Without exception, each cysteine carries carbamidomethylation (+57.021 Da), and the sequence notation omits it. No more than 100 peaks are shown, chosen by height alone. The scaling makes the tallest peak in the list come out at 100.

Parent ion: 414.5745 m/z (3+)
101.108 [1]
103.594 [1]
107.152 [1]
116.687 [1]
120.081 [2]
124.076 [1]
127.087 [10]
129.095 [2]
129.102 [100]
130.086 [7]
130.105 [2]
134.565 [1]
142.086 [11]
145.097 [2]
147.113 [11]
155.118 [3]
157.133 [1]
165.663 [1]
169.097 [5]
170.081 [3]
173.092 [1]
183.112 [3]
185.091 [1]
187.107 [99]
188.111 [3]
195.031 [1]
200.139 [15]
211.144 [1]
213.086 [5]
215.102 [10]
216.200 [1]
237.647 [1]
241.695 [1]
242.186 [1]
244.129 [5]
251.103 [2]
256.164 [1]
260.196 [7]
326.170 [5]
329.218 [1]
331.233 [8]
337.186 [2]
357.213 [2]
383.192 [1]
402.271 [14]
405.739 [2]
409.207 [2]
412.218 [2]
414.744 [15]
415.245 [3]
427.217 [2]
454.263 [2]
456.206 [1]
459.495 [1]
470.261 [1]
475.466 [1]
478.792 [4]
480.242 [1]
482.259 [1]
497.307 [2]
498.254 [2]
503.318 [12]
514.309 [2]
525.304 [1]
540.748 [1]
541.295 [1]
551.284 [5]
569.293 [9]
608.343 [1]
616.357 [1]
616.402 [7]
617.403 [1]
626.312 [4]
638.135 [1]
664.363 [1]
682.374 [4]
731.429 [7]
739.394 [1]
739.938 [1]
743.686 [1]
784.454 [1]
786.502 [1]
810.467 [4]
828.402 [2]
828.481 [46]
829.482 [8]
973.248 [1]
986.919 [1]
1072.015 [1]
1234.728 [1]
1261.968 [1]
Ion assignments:
147.113	y1 +K
260.196	y2 +L
331.233	y3 +A
402.271	y4 +A
503.318	y5 +T
616.402	y6 +L
731.429	y7 +D
828.481	y8 +P
478.792	y9^2+ +K
514.309	y10^2+ +A
215.102	b2 +DV
626.312	b6
739.394	b7 +L
129.102	y1-H2O
130.086	y1-NH3
242.186	y2-H2O
357.213	y7-H2O^2+
810.467	y8-H2O
405.739	y8-H2O^2+
187.107	a2
145.097	int(TA-CO)
173.092	int(TA)
185.091	int(PD-CO)
200.139	int(AK)
213.086	int(PD)
244.129	int(TAA)
256.164	int(AAL)
326.170	int(PDL)
412.218	int(AKPD)
427.217	int(PDLT)
454.263	int(KPDL)
498.254	int(PDLTA)
569.293	int(PDLTAA)
101.108	imm. K
130.105	y1-H2O isotope
188.111	a2 isotope
617.403	y6 isotope
829.482	y8 isotope
ID: DVAKPDLTAALK
ID confidence: 99%
Runners-up: none
Modifications: none | Molecular formula: C55H96N14O18 | Calculated monoisotopic mass: 1240.7027 Da | Intensity explained: 78% | Bond coverage: 10 of 11 | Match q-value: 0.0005 | Taxon: Homo sapiens | Termini: one end was not made by the enzyme

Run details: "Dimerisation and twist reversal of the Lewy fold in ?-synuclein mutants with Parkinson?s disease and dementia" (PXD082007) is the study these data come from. Taxon: Homo sapiens. Digest: trypsin. Ion dissociation was performed by HCD.